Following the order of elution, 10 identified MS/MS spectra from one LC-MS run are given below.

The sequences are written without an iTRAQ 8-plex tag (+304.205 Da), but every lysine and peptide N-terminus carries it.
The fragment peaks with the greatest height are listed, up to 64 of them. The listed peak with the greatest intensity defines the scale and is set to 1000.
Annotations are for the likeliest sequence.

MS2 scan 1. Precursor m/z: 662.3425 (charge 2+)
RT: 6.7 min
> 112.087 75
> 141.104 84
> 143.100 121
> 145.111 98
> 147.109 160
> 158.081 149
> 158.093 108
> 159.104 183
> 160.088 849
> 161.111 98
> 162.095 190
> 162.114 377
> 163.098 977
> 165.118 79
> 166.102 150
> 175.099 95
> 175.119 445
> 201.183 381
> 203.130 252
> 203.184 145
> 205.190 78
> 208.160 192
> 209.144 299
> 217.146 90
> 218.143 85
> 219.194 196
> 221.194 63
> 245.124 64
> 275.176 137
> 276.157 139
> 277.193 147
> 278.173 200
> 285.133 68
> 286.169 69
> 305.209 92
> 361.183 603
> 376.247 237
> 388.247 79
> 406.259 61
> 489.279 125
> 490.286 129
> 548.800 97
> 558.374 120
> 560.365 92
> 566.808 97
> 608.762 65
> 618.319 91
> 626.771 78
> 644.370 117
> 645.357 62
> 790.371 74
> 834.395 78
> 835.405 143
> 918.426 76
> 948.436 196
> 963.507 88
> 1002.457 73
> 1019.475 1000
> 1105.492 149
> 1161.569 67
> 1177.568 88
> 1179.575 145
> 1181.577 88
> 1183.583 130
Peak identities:
m/z 175.119: y1
m/z 489.279: y4
m/z 618.319: y5
m/z 834.395: y7
m/z 948.436: y8
m/z 376.247: b1
m/z 490.286: b2
m/z 835.405: b5
m/z 158.093: y1-NH3
m/z 245.124: y2-NH3
m/z 112.087: immonium R-NH3
m/z 305.209: whole tag
Candidates: {"ANSEEVQSR": "probable"}
Cleavages seen: 5 of 8
Taxon: Acanthochromis polyacanthus
Neutral mass: 1322.670 Da
Residues the ladder does not order: S3-E4, V6-S8

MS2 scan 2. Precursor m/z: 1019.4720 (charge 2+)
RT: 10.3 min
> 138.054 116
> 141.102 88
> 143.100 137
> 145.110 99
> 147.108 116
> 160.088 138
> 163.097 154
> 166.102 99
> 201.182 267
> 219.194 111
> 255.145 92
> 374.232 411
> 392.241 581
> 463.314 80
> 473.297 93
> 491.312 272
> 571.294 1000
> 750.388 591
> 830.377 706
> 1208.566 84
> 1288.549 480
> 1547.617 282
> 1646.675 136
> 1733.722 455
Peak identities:
m/z 571.294: y6
m/z 830.377: y9
m/z 1288.549: y14
m/z 1547.617: y17
m/z 1646.675: y18
m/z 392.241: b1
m/z 491.312: b2
m/z 750.388: b5
m/z 1208.566: b10
m/z 255.145: y2-NH3
m/z 473.297: b2-H2O
m/z 463.314: a2
Candidates: {"SVGSDAGSQDSGDGNAGPR": "probable"}
Cleavages seen: 5 of 18
Neutral mass: 2036.929 Da
Residues the ladder does not order: G3-D5, A6-D10, S11-D13, G14-R19

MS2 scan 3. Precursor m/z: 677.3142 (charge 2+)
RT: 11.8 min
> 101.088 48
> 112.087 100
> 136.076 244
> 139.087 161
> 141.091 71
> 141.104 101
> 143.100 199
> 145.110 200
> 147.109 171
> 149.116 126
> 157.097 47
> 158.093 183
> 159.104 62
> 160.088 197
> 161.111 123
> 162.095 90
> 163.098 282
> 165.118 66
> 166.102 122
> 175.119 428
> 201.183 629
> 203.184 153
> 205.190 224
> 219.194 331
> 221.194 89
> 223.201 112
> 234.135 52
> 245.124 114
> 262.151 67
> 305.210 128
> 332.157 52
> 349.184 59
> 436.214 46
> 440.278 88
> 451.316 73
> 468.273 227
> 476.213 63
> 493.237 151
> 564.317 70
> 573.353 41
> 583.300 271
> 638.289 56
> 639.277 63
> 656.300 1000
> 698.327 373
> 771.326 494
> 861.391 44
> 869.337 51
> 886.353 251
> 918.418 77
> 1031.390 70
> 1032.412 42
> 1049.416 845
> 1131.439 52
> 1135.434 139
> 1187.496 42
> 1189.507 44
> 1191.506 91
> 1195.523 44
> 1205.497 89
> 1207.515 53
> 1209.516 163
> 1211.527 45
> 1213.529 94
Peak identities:
m/z 175.119: y1
m/z 262.151: y2
m/z 349.184: y3
m/z 436.214: y4
m/z 493.237: y5
m/z 656.300: y6
m/z 771.326: y7
m/z 886.353: y8
m/z 468.273: b1
m/z 583.300: b2
m/z 698.327: b3
m/z 861.391: b4
m/z 918.418: b5
m/z 158.093: y1-NH3
m/z 245.124: y2-NH3
m/z 332.157: y3-NH3
m/z 476.213: y5-NH3
m/z 638.289: y6-H2O
m/z 639.277: y6-NH3
m/z 869.337: y8-NH3
m/z 440.278: a1
m/z 112.087: immonium R-NH3
m/z 136.076: immonium Y
m/z 305.210: whole tag
Candidates: {"YDDYGSSSR": "confident"}
Cleavages seen: 8 of 8
Taxon: Acanthochromis polyacanthus
Neutral mass: 1352.614 Da
Residues the ladder does not order: none

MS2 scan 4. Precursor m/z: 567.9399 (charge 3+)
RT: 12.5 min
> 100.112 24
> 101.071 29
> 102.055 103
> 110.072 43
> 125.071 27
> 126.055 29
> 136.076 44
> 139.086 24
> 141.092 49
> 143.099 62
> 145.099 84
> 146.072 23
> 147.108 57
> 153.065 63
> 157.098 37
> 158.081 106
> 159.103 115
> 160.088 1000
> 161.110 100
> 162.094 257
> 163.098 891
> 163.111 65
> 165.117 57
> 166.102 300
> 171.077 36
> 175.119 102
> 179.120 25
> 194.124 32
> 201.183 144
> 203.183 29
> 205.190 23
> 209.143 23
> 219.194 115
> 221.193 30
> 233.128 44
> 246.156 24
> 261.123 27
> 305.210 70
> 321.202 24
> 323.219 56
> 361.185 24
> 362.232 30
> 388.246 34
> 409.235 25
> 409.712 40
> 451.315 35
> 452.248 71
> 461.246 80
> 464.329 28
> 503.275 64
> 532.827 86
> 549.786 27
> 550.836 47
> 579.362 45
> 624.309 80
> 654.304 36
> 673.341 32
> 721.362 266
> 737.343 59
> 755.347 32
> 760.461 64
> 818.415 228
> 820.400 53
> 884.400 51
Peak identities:
m/z 175.119: y1
m/z 246.156: y2
m/z 461.246: y4
m/z 624.309: y5
m/z 721.362: y6
m/z 361.185: y6++
m/z 818.415: y7
m/z 409.712: y7++
m/z 452.248: b1
m/z 654.304: b3
m/z 755.347: b4
m/z 884.400: b5
m/z 503.275: b2-CH4SO
m/z 737.343: b4-H2O
m/z 820.400: b5-CH4SO
m/z 101.071: immonium Q
m/z 102.055: immonium E
m/z 136.076: immonium Y
m/z 305.210: whole tag
Candidates: {"M[+15.9949]DSTEPPYSQAR": "confident"}
Cleavages seen: 9 of 11
Neutral mass: 1700.798 Da
Residues the ladder does not order: D2-S3, S9-Q10

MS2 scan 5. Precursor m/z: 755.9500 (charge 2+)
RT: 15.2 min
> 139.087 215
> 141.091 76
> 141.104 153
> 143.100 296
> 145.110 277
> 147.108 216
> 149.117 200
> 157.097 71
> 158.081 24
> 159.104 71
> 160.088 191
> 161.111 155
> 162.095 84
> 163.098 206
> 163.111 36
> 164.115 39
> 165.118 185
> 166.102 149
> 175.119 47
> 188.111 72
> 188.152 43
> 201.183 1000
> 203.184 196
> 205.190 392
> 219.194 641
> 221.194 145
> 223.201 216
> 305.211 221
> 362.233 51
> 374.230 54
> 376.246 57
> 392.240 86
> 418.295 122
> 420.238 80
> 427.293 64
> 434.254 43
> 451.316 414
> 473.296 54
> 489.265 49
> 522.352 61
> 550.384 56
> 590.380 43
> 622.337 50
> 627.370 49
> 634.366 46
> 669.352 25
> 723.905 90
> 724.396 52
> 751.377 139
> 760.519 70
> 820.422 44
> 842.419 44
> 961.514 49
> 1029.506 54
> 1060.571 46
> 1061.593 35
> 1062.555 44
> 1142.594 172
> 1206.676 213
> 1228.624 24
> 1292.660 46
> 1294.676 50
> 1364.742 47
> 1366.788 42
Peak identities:
m/z 451.316: y1
m/z 550.384: y2
m/z 760.519: y4
m/z 392.240: b1
m/z 622.337: b3
m/z 751.377: b4
m/z 961.514: b6
m/z 1060.571: b7
m/z 305.211: whole tag
Candidates: {"STEEPIVK": "probable"}
Cleavages seen: 5 of 7
Taxon: Acanthochromis polyacanthus
Neutral mass: 1509.885 Da
Residues the ladder does not order: T2-E3, P5-I6

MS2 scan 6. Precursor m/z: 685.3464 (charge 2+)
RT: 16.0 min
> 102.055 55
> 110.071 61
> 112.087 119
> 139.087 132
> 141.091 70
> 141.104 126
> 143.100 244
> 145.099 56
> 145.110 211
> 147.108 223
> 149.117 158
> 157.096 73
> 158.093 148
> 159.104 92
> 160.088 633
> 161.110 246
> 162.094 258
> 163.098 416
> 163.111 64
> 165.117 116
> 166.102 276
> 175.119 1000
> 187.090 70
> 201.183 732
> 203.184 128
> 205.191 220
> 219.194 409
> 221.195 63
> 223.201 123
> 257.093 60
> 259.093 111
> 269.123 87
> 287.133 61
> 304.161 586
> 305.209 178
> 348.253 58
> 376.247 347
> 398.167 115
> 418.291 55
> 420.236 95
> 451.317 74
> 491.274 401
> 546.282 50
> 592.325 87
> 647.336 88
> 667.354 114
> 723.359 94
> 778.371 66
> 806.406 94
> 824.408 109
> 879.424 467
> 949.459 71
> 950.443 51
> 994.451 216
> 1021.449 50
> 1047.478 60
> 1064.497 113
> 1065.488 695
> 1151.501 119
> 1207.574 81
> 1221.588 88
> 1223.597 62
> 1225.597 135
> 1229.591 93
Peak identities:
m/z 175.119: y1
m/z 304.161: y2
m/z 546.282: y4
m/z 647.336: y5
m/z 778.371: y6
m/z 879.424: y7
m/z 994.451: y8
m/z 376.247: b1
m/z 491.274: b2
m/z 592.325: b3
m/z 723.359: b4
m/z 824.408: b5
m/z 158.093: y1-NH3
m/z 287.133: y2-NH3
m/z 806.406: b5-H2O
m/z 348.253: a1
m/z 102.055: immonium E
m/z 112.087: immonium R-NH3
Candidates: {"ADTMTIEER": "confident"}
Cleavages seen: 7 of 8
Neutral mass: 1368.678 Da
Residues the ladder does not order: I6-E7

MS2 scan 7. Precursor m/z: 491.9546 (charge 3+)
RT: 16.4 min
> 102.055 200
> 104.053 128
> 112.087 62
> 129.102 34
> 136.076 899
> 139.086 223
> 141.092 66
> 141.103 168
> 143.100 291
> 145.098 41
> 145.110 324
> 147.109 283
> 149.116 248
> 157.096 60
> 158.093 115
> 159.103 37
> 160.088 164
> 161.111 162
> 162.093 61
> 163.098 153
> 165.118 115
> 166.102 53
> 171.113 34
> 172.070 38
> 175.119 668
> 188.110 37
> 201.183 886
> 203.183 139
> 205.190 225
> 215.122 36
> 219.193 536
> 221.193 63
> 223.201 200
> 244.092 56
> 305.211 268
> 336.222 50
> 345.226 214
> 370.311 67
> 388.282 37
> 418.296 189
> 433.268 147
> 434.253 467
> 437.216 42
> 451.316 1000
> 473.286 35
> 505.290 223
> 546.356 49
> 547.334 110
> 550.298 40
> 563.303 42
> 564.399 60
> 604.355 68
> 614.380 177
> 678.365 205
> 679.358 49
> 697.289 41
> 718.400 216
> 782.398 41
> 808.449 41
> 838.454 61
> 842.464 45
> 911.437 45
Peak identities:
m/z 451.316: y1
m/z 614.380: y2
m/z 434.253: b1
m/z 547.334: b2
m/z 604.355: b3
m/z 718.400: b4
m/z 842.464: b6-H2O
m/z 102.055: immonium E
m/z 136.076: immonium Y
m/z 305.211: whole tag
Candidates: {"ELGNAAYK": "confident"}
Cleavages seen: 6 of 7
Taxon: Acanthochromis polyacanthus
Neutral mass: 1472.842 Da
Residues the ladder does not order: none

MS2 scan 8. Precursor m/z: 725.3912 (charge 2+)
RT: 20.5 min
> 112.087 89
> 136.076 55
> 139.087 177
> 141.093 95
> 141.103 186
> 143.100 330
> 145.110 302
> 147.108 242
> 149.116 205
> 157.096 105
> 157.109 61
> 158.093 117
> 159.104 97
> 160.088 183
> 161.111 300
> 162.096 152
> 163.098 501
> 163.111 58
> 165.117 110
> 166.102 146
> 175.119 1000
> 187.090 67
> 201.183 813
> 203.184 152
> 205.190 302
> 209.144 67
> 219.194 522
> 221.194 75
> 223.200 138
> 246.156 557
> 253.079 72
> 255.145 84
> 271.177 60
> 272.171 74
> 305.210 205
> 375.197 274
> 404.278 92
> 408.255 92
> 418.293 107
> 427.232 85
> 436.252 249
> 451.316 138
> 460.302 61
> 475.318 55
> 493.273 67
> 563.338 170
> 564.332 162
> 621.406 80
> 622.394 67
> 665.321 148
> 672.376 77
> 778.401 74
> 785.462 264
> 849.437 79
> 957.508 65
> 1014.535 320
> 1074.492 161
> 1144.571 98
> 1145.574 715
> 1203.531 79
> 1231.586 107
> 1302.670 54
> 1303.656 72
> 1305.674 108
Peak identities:
m/z 175.119: y1
m/z 672.376: y6
m/z 785.462: y7
m/z 957.508: y9
m/z 1014.535: y10
m/z 436.252: b1
m/z 493.273: b2
m/z 665.321: b4
m/z 778.401: b5
m/z 849.437: b6
m/z 157.109: y1-H2O
m/z 158.093: y1-NH3
m/z 271.177: y2-NH3
m/z 1144.571: b9-H2O
m/z 408.255: a1
m/z 427.232: int. IANQ
m/z 112.087: immonium R-NH3
m/z 305.210: whole tag
Candidates: {"MGGDIANQALR": "confident"}
Cleavages seen: 6 of 10
Taxon: Acanthochromis polyacanthus
Neutral mass: 1448.768 Da
Residues the ladder does not order: G3-D4, N7-L10

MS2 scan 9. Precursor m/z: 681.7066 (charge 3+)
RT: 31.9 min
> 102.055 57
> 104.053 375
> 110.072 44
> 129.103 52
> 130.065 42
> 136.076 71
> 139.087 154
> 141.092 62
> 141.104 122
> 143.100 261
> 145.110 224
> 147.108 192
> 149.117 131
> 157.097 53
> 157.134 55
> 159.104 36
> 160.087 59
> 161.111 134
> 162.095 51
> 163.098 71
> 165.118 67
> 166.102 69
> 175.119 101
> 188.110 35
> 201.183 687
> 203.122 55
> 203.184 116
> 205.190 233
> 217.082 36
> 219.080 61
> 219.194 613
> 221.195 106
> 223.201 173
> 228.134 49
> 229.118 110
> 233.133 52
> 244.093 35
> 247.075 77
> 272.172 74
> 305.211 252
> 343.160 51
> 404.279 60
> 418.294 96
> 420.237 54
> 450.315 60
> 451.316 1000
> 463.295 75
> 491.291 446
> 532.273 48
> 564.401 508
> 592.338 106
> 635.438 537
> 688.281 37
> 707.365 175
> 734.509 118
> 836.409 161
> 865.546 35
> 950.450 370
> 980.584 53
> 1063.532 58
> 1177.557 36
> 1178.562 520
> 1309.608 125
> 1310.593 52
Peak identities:
m/z 451.316: y1
m/z 564.401: y2
m/z 635.438: y3
m/z 734.509: y4
m/z 865.546: y5
m/z 491.291: b1
m/z 592.338: b2
m/z 707.365: b3
m/z 836.409: b4
m/z 950.450: b5
m/z 1063.532: b6
m/z 1178.562: b7
m/z 1309.608: b8
m/z 463.295: a1
m/z 217.082: int. TD
m/z 219.080: int. DM-CO
m/z 228.134: int. NI
m/z 229.118: int. ID
m/z 244.093: int. EN
m/z 247.075: int. DM
m/z 343.160: int. NID
m/z 102.055: immonium E
m/z 104.053: immonium M
m/z 305.211: whole tag
Candidates: {"WTDENIDMVALK": "confident"}
Cleavages seen: 11 of 11
Taxon: Acanthochromis polyacanthus
Neutral mass: 2042.098 Da
Residues the ladder does not order: none

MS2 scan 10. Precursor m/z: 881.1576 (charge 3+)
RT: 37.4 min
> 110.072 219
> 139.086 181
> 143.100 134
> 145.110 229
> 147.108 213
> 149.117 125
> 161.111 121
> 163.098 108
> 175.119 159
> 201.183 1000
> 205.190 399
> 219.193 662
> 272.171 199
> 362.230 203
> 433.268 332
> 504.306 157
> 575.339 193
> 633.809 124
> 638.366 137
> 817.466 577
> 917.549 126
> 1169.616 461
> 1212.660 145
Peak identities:
m/z 175.119: y1
m/z 272.171: y2
m/z 362.230: b1
m/z 433.268: b2
m/z 504.306: b3
m/z 575.339: b4
m/z 817.466: b6
m/z 638.366: y5-NH3
Candidates: {"GAAALEVISETAEQAAAVQVRPR": "probable"}
Cleavages seen: 7 of 22
Taxon: Acanthochromis polyacanthus
Neutral mass: 2640.451 Da
Residues the ladder does not order: L5-E6, V7-R21

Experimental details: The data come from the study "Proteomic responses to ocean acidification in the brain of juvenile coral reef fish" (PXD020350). Material from Acanthochromis polyacanthus was analysed. Conditions of this sample: material: whole brain; time: juvenile, 5 weeks old; extract: protein, tryptic peptides, SCX fractionated; mixed channels: control and elevated CO2 (short-term, long-term, inter-generational) for sensitive and tolerant parental phenotypes. Enzyme: trypsin. Instrument for these spectra: Q Exactive HF.